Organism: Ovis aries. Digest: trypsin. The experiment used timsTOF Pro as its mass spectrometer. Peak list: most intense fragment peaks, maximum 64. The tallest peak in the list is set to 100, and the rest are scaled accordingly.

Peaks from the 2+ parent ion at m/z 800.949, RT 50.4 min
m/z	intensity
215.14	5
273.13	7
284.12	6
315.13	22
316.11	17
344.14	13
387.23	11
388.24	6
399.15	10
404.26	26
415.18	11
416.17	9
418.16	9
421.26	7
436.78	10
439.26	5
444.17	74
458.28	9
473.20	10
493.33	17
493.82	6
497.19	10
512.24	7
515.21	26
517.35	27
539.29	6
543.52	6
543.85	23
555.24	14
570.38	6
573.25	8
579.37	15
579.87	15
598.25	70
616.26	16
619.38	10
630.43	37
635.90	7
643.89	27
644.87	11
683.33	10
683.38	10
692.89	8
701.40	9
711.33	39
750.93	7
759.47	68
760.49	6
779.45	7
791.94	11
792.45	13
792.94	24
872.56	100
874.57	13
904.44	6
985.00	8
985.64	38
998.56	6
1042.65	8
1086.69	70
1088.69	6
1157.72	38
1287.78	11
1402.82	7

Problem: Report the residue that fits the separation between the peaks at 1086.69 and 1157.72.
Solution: Difference 71.03, in line with alanine (A) (residue mass 71.04).

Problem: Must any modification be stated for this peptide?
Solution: Yes. On the peptide: carbamylation on the N-terminus.

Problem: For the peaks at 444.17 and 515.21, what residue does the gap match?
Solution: They sit 71.04 apart, and that matches alanine (A) (residue mass 71.04).

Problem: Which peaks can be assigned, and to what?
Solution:
y3 +TKR 404.26
y4 +L 517.35
y5 +I 630.43
y6 +E 759.47
y7 +I 872.56
y7++ 436.78
y8 +I 985.64
y8++ 493.33
y9 +T 1086.69
y9++ 543.85
y10 +A 1157.72
y10++ 579.37
y11++ +E 643.89
y12++ +D 701.40
y13++ +V 750.93
b3 +(+43.01)-GVD 315.13
b4 +E 444.17
b5 +A 515.21
b6 +T 616.26
y3-NH3 387.23
y12-NH3++ 692.89
b5-H2O 497.19
b6-H2O 598.25
b7-H2O 711.33
prec-H2O++ 791.94
prec-NH3++ 792.45
DEA internal 316.11
VDE internal 344.14
y10++ iso1 579.87

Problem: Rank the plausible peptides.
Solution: (+43.01)-GVDEATIIEILTKR [strong, 90%]

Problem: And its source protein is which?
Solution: Annexin (JEQ12_009103, A0A836ACJ0), residues 342 to 355; it is shared, with other genes numbering 3.

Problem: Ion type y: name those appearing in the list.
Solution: y3, y4, y5, y6, y7, y8, y9, y10, y11, y12 and y13.

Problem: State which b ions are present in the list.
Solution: b3, b4, b5 and b6.

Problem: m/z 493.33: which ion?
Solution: It is y8++ at m/z 493.33: the last 8 residues (IIEILTKR), charge 2+.